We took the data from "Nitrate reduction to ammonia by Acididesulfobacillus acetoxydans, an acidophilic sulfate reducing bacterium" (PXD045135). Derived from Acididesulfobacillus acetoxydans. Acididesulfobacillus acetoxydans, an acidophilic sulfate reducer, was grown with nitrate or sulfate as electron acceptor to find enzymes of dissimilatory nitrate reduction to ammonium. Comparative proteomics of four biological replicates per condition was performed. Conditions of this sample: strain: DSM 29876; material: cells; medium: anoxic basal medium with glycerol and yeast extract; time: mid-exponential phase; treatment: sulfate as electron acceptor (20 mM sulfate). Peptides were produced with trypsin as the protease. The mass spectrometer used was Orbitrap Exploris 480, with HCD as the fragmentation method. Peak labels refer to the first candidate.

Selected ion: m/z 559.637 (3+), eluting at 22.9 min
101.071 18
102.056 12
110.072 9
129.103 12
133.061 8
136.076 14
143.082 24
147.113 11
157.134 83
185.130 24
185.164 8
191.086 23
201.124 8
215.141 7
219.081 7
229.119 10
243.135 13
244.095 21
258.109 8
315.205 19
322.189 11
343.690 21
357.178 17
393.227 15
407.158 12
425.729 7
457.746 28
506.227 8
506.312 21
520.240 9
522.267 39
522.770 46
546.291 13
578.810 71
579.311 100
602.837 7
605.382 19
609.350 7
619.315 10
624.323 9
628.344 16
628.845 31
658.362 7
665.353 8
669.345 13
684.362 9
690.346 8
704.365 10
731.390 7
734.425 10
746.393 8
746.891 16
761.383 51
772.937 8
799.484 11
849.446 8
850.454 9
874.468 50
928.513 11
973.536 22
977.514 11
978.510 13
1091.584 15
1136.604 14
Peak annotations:
147.113 y1 +K
761.383 y7
874.468 y8 +I
1136.604 y10 +YV
690.346 y12 2+ +DQ
746.891 y13 2+ +L
185.130 b2 +AI
704.365 b6
973.536 b9 +VIG
129.103 y1-H2O
624.323 y11-NH3 2+
157.134 a2
357.178 int. LDQ
407.158 int. DQY
506.227 int. DQYV
520.240 int. LDQY
101.071 immonium Q
136.076 immonium Y
Potential peptides:
1. AILDQYVIGQDDAKK	0.99
PTMs: none | Explained intensity: 33% | Bond coverage: 8 of 14 | Taxon: Acididesulfobacillus acetoxydans | Measured neutral mass: 1675.889 Da
Another precursor seems to contribute: AIHALVEDQVLEVEPGRNSR/4 at m/z 558.80, with b3 322.189, b4 393.227, b5 506.312, b6 605.382, b7 734.425, b8 849.446, b9 977.514